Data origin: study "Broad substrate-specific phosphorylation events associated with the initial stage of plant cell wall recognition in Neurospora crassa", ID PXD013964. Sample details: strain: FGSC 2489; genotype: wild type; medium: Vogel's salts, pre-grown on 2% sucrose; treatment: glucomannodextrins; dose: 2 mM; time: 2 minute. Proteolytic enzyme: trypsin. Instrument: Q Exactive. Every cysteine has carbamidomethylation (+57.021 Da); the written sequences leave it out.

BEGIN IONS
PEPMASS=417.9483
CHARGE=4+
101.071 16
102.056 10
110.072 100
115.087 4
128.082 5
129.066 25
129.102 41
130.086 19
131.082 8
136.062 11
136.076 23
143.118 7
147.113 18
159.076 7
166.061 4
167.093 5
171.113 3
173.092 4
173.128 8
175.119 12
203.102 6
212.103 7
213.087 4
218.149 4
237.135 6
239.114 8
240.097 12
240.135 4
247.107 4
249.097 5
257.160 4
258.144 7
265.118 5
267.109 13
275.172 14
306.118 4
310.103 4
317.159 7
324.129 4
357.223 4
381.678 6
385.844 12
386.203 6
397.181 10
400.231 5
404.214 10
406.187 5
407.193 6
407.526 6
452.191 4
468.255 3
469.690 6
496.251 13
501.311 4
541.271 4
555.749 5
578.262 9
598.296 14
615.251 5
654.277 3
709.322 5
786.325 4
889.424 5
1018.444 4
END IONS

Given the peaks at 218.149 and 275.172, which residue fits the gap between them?
The gap is 57.023, which matches glycine (G), residue mass 57.021.

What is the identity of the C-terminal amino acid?
K, lysine.

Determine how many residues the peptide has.
The peptide has 15 residues.

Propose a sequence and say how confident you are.
- QQSAVHEYQGHEGAK, almost certain

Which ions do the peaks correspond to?
a1+	101.071
imm E	102.056
imm H	110.072
int(GA)	129.066
y1-H2O+	129.102
y1-NH3+	130.086
int(SA-CO)	131.082
imm Y	136.076
int(AV-CO)	143.118
y1+	147.113
int(SA)	159.076
int(AV)	171.113
y2+	218.149
int(VH)	237.135
b2-H2O+	239.114
b2-NH3+	240.097
int(HE-H2O)	249.097
y3-H2O+	257.160
y3-NH3+	258.144
int(HE)	267.109
y3+	275.172
int(GHE-H2O)	306.118
b6-H2O++	317.159
int(GHE)	324.129
b7-H2O++	381.678
y10+++	385.844
y4-H2O+	386.203
b4-H2O+	397.181
y4+	404.214
int(QGHE)	452.191
b5-H2O+	496.251
y5+	541.271
b10-H2O++	555.749
y10++	578.262
y6+	598.296
y7-NH3+	709.322
y8+	889.424
y9+	1018.444

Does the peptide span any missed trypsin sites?
Zero missed sites.

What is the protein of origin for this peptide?
Coronin (crn, Q7RXM4), residues 210 to 224.

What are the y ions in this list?
y1, y2, y3, y4, y5, y6, y8, y9 and y10.

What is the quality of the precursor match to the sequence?
Theoretical m/z 417.9486; mass error -0.7 ppm.